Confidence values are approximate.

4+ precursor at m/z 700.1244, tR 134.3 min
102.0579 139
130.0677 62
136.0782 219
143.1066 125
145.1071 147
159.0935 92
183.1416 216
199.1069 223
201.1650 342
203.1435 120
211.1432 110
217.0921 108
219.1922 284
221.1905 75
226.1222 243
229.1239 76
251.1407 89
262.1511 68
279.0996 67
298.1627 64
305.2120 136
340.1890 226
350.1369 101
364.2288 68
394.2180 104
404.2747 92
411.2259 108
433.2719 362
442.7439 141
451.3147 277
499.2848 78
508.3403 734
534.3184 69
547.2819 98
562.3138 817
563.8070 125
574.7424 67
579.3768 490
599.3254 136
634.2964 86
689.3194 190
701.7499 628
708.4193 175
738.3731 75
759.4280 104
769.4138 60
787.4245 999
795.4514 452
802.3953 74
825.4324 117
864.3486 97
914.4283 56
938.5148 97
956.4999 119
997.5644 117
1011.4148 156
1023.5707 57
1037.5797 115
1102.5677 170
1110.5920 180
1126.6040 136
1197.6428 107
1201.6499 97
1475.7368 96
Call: [iTRAQ8plex]-QEPQPLEAYDLVSDLSEAGK[iTRAQ8plex]
Estimated confidence: 99%
Modified residues: an iTRAQ 8-plex tag on the N-terminus and an iTRAQ 8-plex tag on K20 | Molecular formula: C109[13C]14H197N29[15N]2O42 | Calculated mass: 2796.4643 Da | Precursor mass error: +1.5 ppm | Intensity explained: 54% | Bonds covered: 14 of 19 | Residues whose order the peaks leave open: P3-Q4, P5-L6, Y9-D10, L11-V12, D14-L15
Fragment assignments: {"451.3147": "y1", "508.3403": "y2", "579.3768": "y3", "708.4193": "y4", "795.4514": "y5", "1023.5707": "y7", "1110.5920": "y8", "433.2719": "b1", "562.3138": "b2", "787.4245": "b4", "997.5644": "b6", "1126.6040": "b7", "1197.6428": "b8", "1475.7368": "b10", "547.2819": "y8-NH3^2+", "769.4138": "b4-H2O", "534.3184": "a2", "759.4280": "a4", "211.1432": "int(PL)", "279.0996": "int(YD)", "340.1890": "int(PLE)", "350.1369": "int(AYD)", "411.2259": "int(PLEA)", "136.0782": "Y immonium", "305.2120": "whole tag"}

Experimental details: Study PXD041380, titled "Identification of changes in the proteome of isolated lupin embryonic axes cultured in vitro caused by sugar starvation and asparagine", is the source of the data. The study covers Lupinus albus and Lupinus mutabilis. Recorded for this sample: material: embryonic axes; time: 96 h in vitro culture; medium: Heller medium. Proteins were cut into peptides with trypsin. Instrument: Q Exactive.